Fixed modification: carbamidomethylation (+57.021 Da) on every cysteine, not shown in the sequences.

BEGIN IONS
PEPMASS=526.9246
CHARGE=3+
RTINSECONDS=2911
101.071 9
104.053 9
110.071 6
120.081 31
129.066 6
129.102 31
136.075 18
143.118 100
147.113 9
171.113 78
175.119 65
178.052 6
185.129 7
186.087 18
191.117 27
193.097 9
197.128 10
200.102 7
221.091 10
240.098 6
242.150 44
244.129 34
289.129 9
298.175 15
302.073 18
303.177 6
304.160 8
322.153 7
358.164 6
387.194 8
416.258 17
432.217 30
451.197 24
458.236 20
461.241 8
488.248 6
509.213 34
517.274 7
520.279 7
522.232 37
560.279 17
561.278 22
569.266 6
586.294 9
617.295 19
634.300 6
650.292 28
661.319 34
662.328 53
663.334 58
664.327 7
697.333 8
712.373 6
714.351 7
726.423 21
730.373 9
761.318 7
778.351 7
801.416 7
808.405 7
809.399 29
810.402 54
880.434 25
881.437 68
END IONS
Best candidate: MKDIEIAQQAEM[Oxidation]R, 0.99
Modifications: oxidation on M12 | Chemical formula: C64H111N19O23S2 | Matched intensity: 21% | Cleavages seen: 9 of 12 | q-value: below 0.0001 | Source protein: Formate--tetrahydrofolate ligase (fhs, A0A3S6QUU8) | Location: 1-13 | Protein's organism: Liquorilactobacillus hordei
What each peak is: 175.119 = y1+, 522.232 = y4+, 650.292 = y5+, 451.197 = y3+, 458.236 = y4-CH4SO+, 617.295 = b5+, 104.053 = imm M, 586.294 = y5-CH4SO+, 730.373 = b6+, 101.071 = imm Q, 801.416 = b7+, 714.351 = y6-CH4SO+, 778.351 = y6+, 761.318 = y6-NH3+, 322.153 = y2+, 488.248 = b4+, 712.373 = b6-H2O+

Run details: Sample conditions: organism: Liquorilactobacillus hordei; strain: TMW 1.1822; material: whole culture cells; treatment: none (single culture); time: 10 hour; medium: water kefir medium. Digestion: trypsin. These are HCD spectra acquired on Q Exactive HF.